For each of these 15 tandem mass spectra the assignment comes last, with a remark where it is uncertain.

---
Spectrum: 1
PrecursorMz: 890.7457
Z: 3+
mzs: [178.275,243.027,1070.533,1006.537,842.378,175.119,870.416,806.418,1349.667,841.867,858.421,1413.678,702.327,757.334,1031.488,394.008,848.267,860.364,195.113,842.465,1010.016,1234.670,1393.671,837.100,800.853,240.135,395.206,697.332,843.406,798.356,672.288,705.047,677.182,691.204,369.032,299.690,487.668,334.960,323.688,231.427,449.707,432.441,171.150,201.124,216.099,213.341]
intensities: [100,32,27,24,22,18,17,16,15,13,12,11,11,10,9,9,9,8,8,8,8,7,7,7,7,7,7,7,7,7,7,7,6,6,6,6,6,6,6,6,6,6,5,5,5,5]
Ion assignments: -
Peptide call: no peptide assigned

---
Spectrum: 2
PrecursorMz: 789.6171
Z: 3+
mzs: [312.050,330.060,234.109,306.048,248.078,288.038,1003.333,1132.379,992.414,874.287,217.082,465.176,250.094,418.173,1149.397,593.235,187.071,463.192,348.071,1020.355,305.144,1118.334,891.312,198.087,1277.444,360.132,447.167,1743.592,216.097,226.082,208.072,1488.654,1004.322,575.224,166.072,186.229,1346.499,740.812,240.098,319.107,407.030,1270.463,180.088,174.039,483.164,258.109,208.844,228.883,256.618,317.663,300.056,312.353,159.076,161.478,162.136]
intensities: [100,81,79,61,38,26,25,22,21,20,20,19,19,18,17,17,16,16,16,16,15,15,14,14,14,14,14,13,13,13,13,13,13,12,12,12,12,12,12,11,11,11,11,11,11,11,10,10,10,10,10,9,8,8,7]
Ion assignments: -
Peptide call: unassigned

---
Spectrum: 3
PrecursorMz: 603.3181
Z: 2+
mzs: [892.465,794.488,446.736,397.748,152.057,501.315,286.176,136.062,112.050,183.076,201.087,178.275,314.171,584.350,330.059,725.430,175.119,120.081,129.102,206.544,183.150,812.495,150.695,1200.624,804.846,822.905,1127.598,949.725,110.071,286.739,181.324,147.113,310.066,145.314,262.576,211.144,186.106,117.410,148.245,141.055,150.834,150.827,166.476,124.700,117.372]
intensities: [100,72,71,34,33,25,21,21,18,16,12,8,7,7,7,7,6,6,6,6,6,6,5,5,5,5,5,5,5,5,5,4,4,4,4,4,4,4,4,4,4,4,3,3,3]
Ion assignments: 892.47 = y_7+, 794.49 = y_7-H3PO4+, 446.74 = y_7++, 397.75 = y_7-H3PO4++, 501.32 = y_4+, 286.18 = a_3+, 183.08 = b_2-H2O+, 201.09 = b_2+, 314.17 = b_3+, 584.35 = y_5-H3PO4+, 175.12 = y_1+, 183.15 = internal IP-CO, 211.14 = internal IP
Peptide call: [Acetyl]-SAIPIT[Phospho]PTKR [99%]
Monoisotopic mass: 1204.6217 Da | Cleavages seen: 4 of 9

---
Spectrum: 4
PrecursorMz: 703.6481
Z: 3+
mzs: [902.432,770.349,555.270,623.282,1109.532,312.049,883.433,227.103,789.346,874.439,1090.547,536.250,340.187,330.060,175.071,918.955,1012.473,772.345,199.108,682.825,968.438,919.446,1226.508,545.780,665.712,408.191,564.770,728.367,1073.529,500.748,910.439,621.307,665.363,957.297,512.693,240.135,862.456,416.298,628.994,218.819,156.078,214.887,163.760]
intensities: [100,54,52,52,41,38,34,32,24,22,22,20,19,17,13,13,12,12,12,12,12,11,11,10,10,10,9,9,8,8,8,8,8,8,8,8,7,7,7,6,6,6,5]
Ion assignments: 902.43 = b_9-H3PO4+, 770.35 = y_7+, 555.27 = y_10++, 623.28 = y_6+, 1109.53 = y_10+, 883.43 = y_8+, 227.10 = internal PE, 789.35 = b_8-H3PO4+, 536.25 = y_5+, 340.19 = internal IPE, 175.07 = b_2+, 918.96 = y_17-H3PO4++, 1012.47 = y_9+, 199.11 = internal PE-CO, 919.45 = y_17-H3PO4++ isotope, 1226.51 = b_11+, 408.19 = y_3+, 564.77 = b_11-H3PO4++, 621.31 = b_12-H3PO4++
Peptide call: SSSSS[Phospho]RQSIPELFSGAC[Carbamidomethyl]TK [25%]; else SSS[Phospho]SSRQSIPELFSGAC[Carbamidomethyl]TK [25%]; else SSSS[Phospho]SRQSIPELFSGAC[Carbamidomethyl]TK [25%]; else SSSSSRQS[Phospho]IPELFSGAC[Carbamidomethyl]TK [20%]
The peaks do not settle the modification site.

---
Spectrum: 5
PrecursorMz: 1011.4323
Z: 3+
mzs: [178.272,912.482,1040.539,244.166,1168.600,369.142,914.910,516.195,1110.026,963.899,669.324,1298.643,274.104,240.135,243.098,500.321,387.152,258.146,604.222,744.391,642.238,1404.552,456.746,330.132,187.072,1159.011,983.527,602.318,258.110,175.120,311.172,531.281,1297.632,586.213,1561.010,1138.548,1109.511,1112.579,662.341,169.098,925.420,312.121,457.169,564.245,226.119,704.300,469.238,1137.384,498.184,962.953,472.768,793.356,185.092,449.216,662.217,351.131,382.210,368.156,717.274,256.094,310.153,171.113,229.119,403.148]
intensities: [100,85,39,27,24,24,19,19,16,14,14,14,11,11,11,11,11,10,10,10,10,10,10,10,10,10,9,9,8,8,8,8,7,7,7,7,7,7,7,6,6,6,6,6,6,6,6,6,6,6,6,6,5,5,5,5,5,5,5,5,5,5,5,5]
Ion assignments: -
Peptide call: no confident match

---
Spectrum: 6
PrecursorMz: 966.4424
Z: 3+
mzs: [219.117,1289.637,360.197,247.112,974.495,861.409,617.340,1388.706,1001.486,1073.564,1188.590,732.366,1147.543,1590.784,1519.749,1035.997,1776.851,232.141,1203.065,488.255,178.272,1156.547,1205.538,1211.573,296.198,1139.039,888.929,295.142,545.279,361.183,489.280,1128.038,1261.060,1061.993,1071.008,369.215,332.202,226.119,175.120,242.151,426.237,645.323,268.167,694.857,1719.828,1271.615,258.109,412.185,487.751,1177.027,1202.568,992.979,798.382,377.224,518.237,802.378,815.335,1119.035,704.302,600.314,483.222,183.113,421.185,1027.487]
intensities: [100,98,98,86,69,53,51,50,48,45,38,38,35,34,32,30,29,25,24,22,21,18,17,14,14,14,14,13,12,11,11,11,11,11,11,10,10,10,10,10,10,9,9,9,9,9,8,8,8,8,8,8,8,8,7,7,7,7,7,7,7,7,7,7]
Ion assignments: 219.12 = a_2+, 1289.64 = y_11+, 360.20 = b_3+, 247.11 = b_2+, 974.50 = y_8+, 861.41 = y_7+, 617.34 = y_5+, 1388.71 = y_12+, 1001.49 = y_18++, 1073.56 = y_9+, 1188.59 = y_10+, 732.37 = y_6+, 1590.78 = y_14+, 1519.75 = y_13+, 1036.00 = y_19-H3PO4++, 1776.85 = y_16+, 232.14 = y_2+, 488.26 = b_4+, 1156.55 = y_22-H3PO4++, 1205.54 = y_22++, 296.20 = b_3-CH4SO+, 888.93 = y_16++, 545.28 = b_5+, 361.18 = y_3+, 489.28 = y_4+, 1128.04 = y_21-H3PO4++, 1261.06 = y_23-NH3++, 332.20 = a_3+, 226.12 = internal PQ, 175.12 = y_1+, 242.15 = internal IQ, 645.32 = y_11++, 694.86 = y_12++, 1719.83 = y_15+, 258.11 = internal GEA, 412.19 = internal PQGE, 487.75 = y_8++, 1177.03 = y_21++, 992.98 = y_18-NH3++, 798.38 = b_8-H3PO4+, 600.31 = y_5-NH3+, 483.22 = internal PQGEA, 183.11 = b_2-CH4SO+
Peptide call: M[Oxidation]VIQGPSS[Phospho]PQGEAMVTDVLEDQKEGR [95%]
Monoisotopic mass: 2896.2984 Da | Cleavages seen: 21 of 25

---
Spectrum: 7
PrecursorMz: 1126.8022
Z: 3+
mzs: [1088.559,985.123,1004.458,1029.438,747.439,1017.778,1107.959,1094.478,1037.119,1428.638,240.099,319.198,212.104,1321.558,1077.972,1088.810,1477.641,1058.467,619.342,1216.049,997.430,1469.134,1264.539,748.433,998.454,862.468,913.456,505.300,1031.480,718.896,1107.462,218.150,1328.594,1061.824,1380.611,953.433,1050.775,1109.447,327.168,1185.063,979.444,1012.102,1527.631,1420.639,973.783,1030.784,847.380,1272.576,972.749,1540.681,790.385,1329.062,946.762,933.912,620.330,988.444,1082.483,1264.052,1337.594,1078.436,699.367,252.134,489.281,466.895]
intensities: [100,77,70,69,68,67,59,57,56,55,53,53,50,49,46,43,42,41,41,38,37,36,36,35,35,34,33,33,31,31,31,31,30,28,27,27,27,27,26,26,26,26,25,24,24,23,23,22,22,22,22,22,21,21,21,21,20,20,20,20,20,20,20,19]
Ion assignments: -
Peptide call: unassigned

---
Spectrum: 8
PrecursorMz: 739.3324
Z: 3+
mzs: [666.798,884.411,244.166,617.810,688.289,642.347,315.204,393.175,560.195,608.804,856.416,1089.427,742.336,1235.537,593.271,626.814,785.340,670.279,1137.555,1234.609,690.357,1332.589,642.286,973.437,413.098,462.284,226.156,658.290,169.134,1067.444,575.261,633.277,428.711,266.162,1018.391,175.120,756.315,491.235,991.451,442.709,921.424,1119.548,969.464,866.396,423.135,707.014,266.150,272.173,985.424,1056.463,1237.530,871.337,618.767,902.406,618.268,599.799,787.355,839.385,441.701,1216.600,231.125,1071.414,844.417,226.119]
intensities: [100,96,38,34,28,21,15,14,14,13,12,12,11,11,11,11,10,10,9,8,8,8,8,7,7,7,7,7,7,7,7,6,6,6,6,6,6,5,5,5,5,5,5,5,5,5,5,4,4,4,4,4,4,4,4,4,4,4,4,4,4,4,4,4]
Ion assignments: 666.80 = y_13++, 884.41 = b_7+, 244.17 = y_2+, 617.81 = y_13-H3PO4++, 688.29 = b_5+, 642.35 = y_6+, 315.20 = y_3+, 393.18 = b_6++, 560.20 = internal HC[Carbamidomethyl]FD, 856.42 = a_7+, 1235.54 = y_12+, 785.34 = b_6+, 670.28 = b_5-H2O+, 1137.56 = y_12-H3PO4+, 1234.61 = y_13-H3PO4+, 1332.59 = y_13+, 226.16 = y_2-H2O+, 658.29 = y_13-NH3++, 1067.44 = y_10+, 266.16 = b_2+, 491.24 = b_8++, 442.71 = b_7++, 969.46 = y_10-H3PO4+, 866.40 = b_7-H2O+, 423.14 = internal C[Carbamidomethyl]FD, 266.15 = internal PPA, 618.77 = y_12++ isotope, 902.41 = b_17-H3PO4++, 618.27 = y_12++, 226.12 = internal PAG
Peptide call: KHC[Carbamidomethyl]FDPVPPAGNSS[Phospho]PTEAPK [80%]; else KHC[Carbamidomethyl]FDPVPPAGNS[Phospho]SPTEAPK [20%]
The peaks do not settle the modification site.

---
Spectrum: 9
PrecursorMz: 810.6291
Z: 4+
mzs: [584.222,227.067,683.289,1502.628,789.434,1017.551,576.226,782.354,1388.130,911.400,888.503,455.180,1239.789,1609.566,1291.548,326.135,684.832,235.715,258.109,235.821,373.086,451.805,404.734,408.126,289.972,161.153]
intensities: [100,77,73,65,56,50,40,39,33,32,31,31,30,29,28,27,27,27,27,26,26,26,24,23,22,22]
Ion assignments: -
Peptide call: no reliable match

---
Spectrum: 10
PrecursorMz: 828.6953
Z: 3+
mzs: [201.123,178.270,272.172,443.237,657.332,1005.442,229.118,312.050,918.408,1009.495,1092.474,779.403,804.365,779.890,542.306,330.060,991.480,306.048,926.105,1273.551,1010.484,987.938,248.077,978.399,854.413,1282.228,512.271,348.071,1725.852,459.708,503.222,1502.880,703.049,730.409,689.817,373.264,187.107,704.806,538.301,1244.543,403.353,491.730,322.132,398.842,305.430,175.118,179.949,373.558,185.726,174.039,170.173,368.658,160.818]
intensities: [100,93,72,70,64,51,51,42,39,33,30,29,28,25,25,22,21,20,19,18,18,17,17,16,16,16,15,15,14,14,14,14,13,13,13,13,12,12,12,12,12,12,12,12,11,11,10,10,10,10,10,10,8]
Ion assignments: 201.12 = a_2+, 272.17 = y_2+, 443.24 = y_4+, 657.33 = y_6+, 1005.44 = y_9+, 229.12 = b_2+, 918.41 = y_8+, 1009.50 = b_10-H3PO4+, 1092.47 = y_10+, 804.37 = y_7+, 542.31 = y_5+, 1273.55 = b_12-H2O+, 1010.48 = b_10-H3PO4+ isotope, 854.41 = y_8-CH4SO+, 512.27 = b_5-H2O+, 459.71 = y_8++, 503.22 = y_9++, 175.12 = y_1+
Peptide call: DLSTLVHSSS[Phospho]PSTSSNM[Oxidation]DVGNPR [35%]; else DLS[Phospho]TLVHSSSPSTSSNM[Oxidation]DVGNPR [20%]; else DLST[Phospho]LVHSSSPSTSSNM[Oxidation]DVGNPR [15%]; else DLSTLVHSS[Phospho]SPSTSSNM[Oxidation]DVGNPR [10%]
The peaks do not settle the modification site.

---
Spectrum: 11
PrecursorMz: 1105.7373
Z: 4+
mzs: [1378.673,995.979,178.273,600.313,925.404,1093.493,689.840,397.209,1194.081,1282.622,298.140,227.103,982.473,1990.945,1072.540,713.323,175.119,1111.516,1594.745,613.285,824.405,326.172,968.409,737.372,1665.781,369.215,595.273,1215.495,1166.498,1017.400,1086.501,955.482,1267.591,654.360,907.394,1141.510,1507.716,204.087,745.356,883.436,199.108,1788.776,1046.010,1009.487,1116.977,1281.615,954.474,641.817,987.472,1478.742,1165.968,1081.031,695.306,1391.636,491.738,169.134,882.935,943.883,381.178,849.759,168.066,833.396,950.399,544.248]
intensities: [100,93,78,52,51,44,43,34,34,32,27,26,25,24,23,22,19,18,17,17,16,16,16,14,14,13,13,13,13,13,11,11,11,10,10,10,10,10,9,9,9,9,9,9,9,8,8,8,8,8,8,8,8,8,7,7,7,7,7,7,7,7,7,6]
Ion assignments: -
Peptide call: not identified

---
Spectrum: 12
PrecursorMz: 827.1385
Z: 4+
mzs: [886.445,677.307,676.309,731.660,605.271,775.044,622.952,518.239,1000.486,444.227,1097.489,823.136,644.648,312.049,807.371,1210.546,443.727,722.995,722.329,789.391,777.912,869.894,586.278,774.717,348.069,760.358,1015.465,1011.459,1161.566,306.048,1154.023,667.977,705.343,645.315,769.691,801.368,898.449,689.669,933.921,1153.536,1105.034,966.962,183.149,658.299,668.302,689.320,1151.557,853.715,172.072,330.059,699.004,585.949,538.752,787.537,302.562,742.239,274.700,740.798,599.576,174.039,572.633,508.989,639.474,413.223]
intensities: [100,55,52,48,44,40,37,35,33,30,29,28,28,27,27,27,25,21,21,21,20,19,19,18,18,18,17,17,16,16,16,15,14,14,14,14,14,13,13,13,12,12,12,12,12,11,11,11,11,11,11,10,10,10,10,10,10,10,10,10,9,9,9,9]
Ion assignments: 886.45 = y_8+, 677.31 = b_16+++, 676.31 = y_6+, 731.66 = b_17+++, 605.27 = y_5+, 622.95 = b_15+++, 518.24 = y_4+, 1000.49 = y_9+, 807.37 = b_19+++, 1210.55 = b_19++, 443.73 = y_8++, 789.39 = y_7+, 869.89 = b_14++, 1015.47 = b_16++, 1154.02 = b_18++ isotope, 801.37 = b_13++, 689.67 = y_17+++, 933.92 = b_15++, 1153.54 = b_18++, 658.30 = y_6-H2O+
Peptide call: RLSTSQSVHY[Phospho]HPQHQYYLNPIASPNC[Carbamidomethyl]K [35%]; else RLS[Phospho]TSQSVHYHPQHQYYLNPIASPNC[Carbamidomethyl]K [20%]; else RLSTS[Phospho]QSVHYHPQHQYYLNPIASPNC[Carbamidomethyl]K [15%]; else RLSTSQS[Phospho]VHYHPQHQYYLNPIASPNC[Carbamidomethyl]K [15%]
The peaks do not settle the modification site.

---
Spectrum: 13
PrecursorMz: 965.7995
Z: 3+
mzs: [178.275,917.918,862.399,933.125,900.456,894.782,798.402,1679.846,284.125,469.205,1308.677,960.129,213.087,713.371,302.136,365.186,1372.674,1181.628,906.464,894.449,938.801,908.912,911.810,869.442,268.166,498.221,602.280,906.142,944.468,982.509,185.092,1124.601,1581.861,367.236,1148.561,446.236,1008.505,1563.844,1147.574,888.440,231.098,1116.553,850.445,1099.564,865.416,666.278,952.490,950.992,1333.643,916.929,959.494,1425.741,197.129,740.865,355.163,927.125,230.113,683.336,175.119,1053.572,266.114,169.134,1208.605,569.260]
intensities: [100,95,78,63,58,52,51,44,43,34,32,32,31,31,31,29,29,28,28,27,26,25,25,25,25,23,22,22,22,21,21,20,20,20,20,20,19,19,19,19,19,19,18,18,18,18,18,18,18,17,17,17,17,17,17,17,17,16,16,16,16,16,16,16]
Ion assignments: -
Peptide call: not identified

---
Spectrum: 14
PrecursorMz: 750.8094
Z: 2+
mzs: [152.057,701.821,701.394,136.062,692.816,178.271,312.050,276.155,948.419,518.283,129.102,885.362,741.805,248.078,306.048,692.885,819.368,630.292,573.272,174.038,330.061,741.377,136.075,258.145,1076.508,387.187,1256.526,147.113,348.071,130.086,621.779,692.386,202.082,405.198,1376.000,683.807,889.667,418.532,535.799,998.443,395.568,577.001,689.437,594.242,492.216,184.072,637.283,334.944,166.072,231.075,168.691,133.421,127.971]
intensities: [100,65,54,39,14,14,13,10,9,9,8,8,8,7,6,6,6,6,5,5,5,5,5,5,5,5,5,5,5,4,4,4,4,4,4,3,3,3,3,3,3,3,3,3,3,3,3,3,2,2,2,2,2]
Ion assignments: 701.82 = prec-H3PO4++, 276.16 = y_2+, 948.42 = y_8+, 518.28 = y_4+, 129.10 = y_1-H2O+, 885.36 = b_8-H3PO4+, 741.81 = prec-H2O++, 819.37 = y_7+, 630.29 = y_11-H3PO4++, 573.27 = y_10-H3PO4++, 258.15 = y_2-H2O+, 1076.51 = y_9+, 387.19 = y_3-H2O+, 1256.53 = b_11-H3PO4+, 147.11 = y_1+, 130.09 = y_1-NH3+, 405.20 = y_3+, 998.44 = b_9-H3PO4+
Peptide call: [Acetyl]-TNS[Phospho]KEDADIEEK [98%]
Monoisotopic mass: 1499.6029 Da | Cleavages seen: 7 of 11

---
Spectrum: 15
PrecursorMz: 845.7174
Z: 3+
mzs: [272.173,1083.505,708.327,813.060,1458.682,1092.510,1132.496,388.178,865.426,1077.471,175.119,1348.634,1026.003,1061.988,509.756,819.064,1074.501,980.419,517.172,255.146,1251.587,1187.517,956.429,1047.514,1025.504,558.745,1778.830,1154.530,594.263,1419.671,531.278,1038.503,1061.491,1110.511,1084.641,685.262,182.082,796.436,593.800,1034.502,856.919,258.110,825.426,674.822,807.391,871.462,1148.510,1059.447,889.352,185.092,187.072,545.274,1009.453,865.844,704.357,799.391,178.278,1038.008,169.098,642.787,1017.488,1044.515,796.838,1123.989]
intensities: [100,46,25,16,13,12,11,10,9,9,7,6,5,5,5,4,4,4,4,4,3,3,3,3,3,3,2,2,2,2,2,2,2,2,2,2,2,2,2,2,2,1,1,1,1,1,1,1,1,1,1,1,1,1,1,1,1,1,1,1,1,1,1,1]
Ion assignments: -
Peptide call: none found

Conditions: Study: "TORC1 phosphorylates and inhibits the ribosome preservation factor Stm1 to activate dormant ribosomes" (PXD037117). Species in the dataset: Saccharomyces cerevisiae and Homo sapiens. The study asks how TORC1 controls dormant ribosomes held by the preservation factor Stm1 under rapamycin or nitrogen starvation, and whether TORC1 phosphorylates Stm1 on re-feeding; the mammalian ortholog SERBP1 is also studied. Mass spectrometer: Orbitrap Fusion Lumos.